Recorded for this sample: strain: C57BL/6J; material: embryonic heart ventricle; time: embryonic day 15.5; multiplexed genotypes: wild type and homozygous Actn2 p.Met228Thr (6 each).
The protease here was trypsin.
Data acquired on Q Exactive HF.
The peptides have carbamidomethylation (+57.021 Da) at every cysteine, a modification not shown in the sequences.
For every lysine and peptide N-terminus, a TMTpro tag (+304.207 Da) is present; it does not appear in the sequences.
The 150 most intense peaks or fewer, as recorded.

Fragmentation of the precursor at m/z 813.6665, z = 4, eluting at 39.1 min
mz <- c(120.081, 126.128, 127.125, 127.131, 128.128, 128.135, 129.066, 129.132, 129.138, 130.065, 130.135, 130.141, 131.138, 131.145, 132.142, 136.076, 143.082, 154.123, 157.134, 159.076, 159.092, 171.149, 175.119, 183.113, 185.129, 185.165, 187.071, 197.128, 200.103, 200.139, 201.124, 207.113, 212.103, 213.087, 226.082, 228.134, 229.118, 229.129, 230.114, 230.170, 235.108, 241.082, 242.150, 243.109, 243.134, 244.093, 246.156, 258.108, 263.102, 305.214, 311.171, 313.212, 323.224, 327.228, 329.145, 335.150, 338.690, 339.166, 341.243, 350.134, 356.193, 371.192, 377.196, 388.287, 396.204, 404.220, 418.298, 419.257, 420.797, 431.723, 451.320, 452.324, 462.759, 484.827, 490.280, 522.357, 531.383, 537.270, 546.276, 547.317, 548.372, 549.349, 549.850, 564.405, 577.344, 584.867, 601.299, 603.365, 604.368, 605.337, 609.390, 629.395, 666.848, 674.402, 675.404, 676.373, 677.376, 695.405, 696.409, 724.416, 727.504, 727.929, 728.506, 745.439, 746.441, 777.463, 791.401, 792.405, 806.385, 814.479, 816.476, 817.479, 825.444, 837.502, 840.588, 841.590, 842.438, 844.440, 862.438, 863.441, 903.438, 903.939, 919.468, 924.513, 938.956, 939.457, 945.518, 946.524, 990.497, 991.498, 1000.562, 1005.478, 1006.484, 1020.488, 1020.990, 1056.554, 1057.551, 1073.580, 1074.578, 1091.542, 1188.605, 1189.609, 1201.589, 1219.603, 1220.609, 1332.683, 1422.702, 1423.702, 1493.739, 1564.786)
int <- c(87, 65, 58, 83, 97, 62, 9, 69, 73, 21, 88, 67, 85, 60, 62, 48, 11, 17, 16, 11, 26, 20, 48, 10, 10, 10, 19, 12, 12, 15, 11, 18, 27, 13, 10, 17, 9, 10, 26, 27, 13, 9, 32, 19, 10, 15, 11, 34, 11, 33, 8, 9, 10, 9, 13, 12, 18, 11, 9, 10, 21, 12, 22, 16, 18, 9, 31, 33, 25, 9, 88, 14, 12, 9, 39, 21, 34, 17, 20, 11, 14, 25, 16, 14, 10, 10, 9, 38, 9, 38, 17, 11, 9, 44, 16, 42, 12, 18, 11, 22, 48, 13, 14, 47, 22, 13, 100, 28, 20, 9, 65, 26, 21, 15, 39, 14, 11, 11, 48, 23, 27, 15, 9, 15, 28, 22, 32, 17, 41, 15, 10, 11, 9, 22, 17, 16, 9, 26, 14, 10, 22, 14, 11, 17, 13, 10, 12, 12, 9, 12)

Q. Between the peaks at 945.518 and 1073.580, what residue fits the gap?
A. Gap: 128.062 | Match: glutamine (Q) | Residue mass: 128.059

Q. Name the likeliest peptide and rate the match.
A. NWADAQTQIQNIAASFDQEAAAILMAR
Confidence: very high
Other possibilities: none

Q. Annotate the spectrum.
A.
* 791.401 = b4
* 128.128 = reporter
* 130.135 = reporter
* 120.081 = imm. F
* 131.138 = reporter
* 127.131 = reporter
* 129.138 = reporter
* 129.132 = reporter
* 130.141 = reporter
* 126.128 = reporter
* 816.476 = y8
* 132.142 = reporter
* 128.135 = reporter
* 131.145 = reporter
* 127.125 = reporter
* 862.438 = b5
* 175.119 = y1
* 745.439 = y7
* 674.402 = y6
* 676.373 = b3
* 990.497 = b6
* 490.280 = y4
* 605.337 = b2
* 603.365 = y5
* 258.108 = internal QE
* 419.257 = b1
* 305.214 = tag ion
* 242.150 = internal QI
* 945.518 = y9
* 792.405 = b4 13C
* 212.103 = internal QT-18
* 159.092 = imm. W
* 230.114 = internal QT
* 1073.580 = y10
* 817.479 = y8 13C
* 863.441 = b5 13C
* 1188.605 = y11
* 746.441 = y7 13C
* 377.196 = y3
* 356.193 = internal IQN
* 187.071 = internal AD
* 243.109 = internal QN
* 207.113 = internal SF-28
* 228.134 = internal NI
* 946.524 = y9 13C
* 1219.603 = b8
* 1056.554 = y10-17
* 157.134 = internal IA-28
* 675.404 = y6 13C
* 244.093 = internal DQ
* 991.498 = b6 13C
* 200.139 = internal NI-28
* 1074.578 = y10 13C
* 1189.609 = y11 13C
* 1220.609 = b8 13C
* 329.145 = internal QEA
* 235.108 = internal SF
* 1564.786 = y15
* 200.103 = internal AQ
* 1422.702 = y13
* 677.376 = b3 13C
* 1423.702 = y13 13C
* 159.076 = internal AS
* 1201.589 = b8-18
* 263.102 = internal FD
* 246.156 = y2
* 143.082 = internal AA
* 577.344 = a2
* 185.129 = internal IA
* 350.134 = internal SFD
* 1332.683 = b9
* 229.129 = y2-17
* 1091.542 = b7
* 604.368 = y5 13C
* 1057.551 = y10-17 13C
* 1493.739 = y14

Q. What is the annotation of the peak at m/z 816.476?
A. Peak at m/z 816.476, assigned y8: the last 8 residues (AAAILMAR), charge 1+.

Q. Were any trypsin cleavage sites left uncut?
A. Zero.

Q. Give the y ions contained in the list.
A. y1, y2, y3, y4, y5, y6, y7, y8, y9, y10, y11, y13, y14 and y15.